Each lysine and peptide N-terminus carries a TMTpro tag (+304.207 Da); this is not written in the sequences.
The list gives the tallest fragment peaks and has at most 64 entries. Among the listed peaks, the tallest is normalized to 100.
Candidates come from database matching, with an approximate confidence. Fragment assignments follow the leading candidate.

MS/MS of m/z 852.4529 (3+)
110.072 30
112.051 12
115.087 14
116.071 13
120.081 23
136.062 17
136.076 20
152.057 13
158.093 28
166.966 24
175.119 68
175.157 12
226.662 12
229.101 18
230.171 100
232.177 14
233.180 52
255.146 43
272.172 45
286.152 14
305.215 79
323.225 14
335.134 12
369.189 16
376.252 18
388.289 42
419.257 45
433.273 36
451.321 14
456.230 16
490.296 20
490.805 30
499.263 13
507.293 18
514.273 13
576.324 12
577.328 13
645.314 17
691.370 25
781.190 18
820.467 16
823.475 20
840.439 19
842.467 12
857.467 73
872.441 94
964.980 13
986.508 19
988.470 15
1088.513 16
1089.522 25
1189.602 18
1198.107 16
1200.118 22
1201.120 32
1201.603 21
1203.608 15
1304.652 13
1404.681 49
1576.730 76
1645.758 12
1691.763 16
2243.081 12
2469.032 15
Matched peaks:
mz,ion
175.119,y1 +R
857.467,y7
986.508,y8 +E
1404.681,y12
1576.730,y14 +GD
433.273,b1 +Q
158.093,y1-17
286.152,y2-17
499.263,y4-17
840.439,y7-17
456.230,internal-PMLN
305.215,whole tag
Peptide matches:
  QKNGDTSTEEPMLNVQR - 90%
Formula: C94[13C]14H181N27[15N]4O37S
Calculated mass: 2554.3306 Da
Bonds covered: 6 of 16
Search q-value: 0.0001
Organism: Homo sapiens
Neutral mass: 2554.337 Da
Residues the ladder does not order: K2-N3, G4-D5, T6-E9, P11-Q16
Probable second peptide in the scan: NASNTEKLTDQVMQNPR (3+), giving y2 272.172, b2 490.296, y4 514.273, b3 577.328, y5 645.314, b4 691.370, y7 872.441, y9 1088.513, y10 1201.603

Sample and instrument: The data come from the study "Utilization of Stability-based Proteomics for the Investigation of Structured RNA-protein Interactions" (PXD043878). The sample was prepared from Homo sapiens. Recorded for this sample: strain: LNCaP; material: nuclear lysate. enzyme=trypsin. Spectra were recorded on Orbitrap Exploris 480 using HCD fragmentation.